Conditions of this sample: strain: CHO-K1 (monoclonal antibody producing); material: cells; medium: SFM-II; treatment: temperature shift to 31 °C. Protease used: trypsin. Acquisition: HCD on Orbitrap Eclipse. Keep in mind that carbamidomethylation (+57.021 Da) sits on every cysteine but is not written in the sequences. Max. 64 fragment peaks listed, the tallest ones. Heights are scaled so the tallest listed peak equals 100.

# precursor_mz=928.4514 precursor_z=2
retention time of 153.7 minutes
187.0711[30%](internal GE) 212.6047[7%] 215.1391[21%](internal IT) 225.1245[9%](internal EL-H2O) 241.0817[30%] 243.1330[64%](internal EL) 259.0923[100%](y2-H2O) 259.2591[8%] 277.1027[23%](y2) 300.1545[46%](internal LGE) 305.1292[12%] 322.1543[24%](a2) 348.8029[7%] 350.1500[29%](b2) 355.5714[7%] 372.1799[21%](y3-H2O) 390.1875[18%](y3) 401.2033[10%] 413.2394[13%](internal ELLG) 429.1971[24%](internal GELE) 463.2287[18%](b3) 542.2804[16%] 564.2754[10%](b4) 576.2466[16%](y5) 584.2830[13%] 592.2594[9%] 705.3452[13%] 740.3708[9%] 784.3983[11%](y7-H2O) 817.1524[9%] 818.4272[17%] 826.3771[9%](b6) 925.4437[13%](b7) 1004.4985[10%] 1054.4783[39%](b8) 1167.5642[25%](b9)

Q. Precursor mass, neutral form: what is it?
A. Using (m/z − 1.00728) × 2, the mass is 1854.888 Da.

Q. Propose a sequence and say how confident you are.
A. WYITDFVELLGELEE, near certain

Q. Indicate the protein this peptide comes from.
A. Phosphoserine phosphatase (I79_017662, G3I2M2), residues 236 to 250 (not unique: other genes encoding it, 1).

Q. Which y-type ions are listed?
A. y2, y3 and y5.

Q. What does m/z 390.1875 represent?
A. The annotation at m/z 390.1875 is y3, which stands for the last 3 residues (LEE), charge 1+.